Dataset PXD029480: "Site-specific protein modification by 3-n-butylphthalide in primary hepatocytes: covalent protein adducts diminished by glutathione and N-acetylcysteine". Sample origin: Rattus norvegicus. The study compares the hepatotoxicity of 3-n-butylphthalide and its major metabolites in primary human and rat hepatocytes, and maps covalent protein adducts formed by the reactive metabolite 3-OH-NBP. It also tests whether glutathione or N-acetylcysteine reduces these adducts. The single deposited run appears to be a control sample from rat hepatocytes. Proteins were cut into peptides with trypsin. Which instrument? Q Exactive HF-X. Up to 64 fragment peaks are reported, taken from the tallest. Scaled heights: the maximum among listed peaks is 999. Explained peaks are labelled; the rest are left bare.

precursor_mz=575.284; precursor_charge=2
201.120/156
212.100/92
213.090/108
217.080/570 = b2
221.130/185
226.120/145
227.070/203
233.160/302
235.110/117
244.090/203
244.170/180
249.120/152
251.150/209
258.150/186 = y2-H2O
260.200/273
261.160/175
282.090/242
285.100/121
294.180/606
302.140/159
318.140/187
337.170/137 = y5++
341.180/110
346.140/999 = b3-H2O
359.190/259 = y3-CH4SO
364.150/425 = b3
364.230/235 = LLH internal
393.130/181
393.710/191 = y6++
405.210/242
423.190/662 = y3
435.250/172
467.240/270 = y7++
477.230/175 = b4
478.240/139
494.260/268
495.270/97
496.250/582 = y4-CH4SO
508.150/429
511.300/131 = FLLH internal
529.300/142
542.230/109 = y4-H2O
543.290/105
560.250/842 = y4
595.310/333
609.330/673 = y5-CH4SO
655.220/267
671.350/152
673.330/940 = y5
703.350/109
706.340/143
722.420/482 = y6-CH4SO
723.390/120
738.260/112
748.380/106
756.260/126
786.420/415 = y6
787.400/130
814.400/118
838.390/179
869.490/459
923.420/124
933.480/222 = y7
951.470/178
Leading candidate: DTFLLHM[+15.9949]EK (98%)
Chemical formula: C51H80N12O16S
Calculated monoisotopic mass: 1148.5536 Da
Share of listed intensity explained: 50%
Bond coverage: 5 of 8
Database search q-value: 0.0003
Protein match: Cytochrome P450 2B3 (Cyp2b3, P13107)
Measured neutral mass: 1148.553 Da
Order not fixed by the main ion series: D1-T2, M7-K9